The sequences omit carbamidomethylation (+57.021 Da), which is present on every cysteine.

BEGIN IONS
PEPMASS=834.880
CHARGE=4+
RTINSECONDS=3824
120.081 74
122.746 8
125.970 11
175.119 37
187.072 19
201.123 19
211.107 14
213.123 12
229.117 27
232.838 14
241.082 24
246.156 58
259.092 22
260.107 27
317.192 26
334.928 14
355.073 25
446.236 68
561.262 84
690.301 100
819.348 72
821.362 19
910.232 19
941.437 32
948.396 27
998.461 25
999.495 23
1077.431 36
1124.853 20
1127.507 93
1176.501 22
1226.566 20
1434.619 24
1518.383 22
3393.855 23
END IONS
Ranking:
  LEHEVFDAGEVFGIMQVEEVEEEEDEAAR with an M+1 precursor [0.90]
Calculated mass: 3334.4823 Da | Source protein: Tubulin--tyrosine ligase-like protein 12 (TTLL12, Q14166) | Species: Homo sapiens | Measured neutral mass: 3335.491 Da (M+1 peak) | Stretches of unproven order: L1-A8, F12-E19
Annotated peaks: 690.301 -> y6, 1127.507 -> b10, 561.262 -> y5, 120.081 -> imm F, 819.348 -> y7, 446.236 -> y4, 246.156 -> y2, 175.119 -> y1, 1077.431 -> y9, 941.437 -> b8, 948.396 -> y8, 260.107 -> internal MQ, 229.117 -> internal EV, 317.192 -> y3, 998.461 -> b9, 241.082 -> internal EE-H2O, 1176.501 -> y10, 259.092 -> internal EE, 1226.566 -> b11, 187.072 -> internal DA, 201.123 -> internal EV-CO, 211.107 -> internal EV-H2O

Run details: The material is from Homo sapiens. The peptides result from digestion with trypsin. Fragmentation = HCD.